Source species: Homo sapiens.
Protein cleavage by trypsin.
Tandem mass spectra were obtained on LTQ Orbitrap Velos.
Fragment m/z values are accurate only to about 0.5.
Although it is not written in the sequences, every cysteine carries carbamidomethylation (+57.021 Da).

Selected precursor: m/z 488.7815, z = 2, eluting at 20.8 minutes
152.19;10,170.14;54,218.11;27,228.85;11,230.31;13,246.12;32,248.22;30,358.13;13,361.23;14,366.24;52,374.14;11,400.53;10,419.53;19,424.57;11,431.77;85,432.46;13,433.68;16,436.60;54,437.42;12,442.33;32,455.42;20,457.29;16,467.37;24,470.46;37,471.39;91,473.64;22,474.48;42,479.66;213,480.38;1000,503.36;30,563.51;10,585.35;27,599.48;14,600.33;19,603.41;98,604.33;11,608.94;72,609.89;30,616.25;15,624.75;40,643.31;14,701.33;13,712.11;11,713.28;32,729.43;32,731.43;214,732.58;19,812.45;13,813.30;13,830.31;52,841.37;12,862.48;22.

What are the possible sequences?
1. NMKEILTK | almost certain

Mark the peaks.
218.11: a2
246.12: b2
248.22: y2
366.24: y6++
431.77: y7++
474.48: y4
479.66: p-H2O++
503.36: b4
585.35: y5-H2O
603.41: y5
604.33: y5 isotope
729.43: b6
731.43: y6
732.58: y6 isotope
862.48: y7

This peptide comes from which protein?
Leucine zipper transcription factor-like protein 1 (LZTFL1, Q9NQ48), residues 273 to 280.

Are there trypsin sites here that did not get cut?
After K3; 1 in total.